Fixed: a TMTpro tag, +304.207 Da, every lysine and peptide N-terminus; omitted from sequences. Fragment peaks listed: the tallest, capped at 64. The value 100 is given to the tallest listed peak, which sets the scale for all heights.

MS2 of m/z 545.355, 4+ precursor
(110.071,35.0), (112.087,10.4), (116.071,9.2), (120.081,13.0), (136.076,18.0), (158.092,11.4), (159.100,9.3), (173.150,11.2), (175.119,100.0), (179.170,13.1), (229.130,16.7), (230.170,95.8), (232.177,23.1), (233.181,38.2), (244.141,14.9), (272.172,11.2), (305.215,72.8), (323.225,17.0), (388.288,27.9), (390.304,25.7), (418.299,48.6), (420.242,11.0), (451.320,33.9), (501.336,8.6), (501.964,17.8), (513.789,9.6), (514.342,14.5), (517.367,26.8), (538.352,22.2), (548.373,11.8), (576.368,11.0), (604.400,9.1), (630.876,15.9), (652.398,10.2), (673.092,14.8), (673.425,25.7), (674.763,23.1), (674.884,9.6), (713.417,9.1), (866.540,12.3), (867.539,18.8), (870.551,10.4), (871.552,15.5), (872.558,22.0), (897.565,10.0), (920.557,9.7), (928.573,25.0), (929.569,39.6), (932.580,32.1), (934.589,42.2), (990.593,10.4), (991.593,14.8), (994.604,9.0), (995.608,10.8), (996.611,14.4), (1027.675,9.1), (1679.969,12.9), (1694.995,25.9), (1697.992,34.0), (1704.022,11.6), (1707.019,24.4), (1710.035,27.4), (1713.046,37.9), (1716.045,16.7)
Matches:
#1 LVSKDGKSK	firm
Modified residues: only the fixed ones | Monoisotopic mass: 2177.3890 Da | Matched intensity: 19% | Backbone bonds with an ion: 6 of 8 | Source protein: Nucleolin (NCL, P19338) | Order taken from the database: K4-D5, G6-K7
What each peak is: {"tag ion": 305.215, "a1": 390.304, "b1": 418.299, "y1": 451.320, "y4 2+": 514.342, "b2": 517.367, "y2": 538.352, "b5 2+": 576.368, "b3": 604.400, "y4": 1027.675}

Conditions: Sample from Homo sapiens. The sample: strain: LNCaP; material: nuclear lysate. Proteins were cut into peptides with trypsin. MS instrument: Orbitrap Exploris 480 | fragmentation: HCD.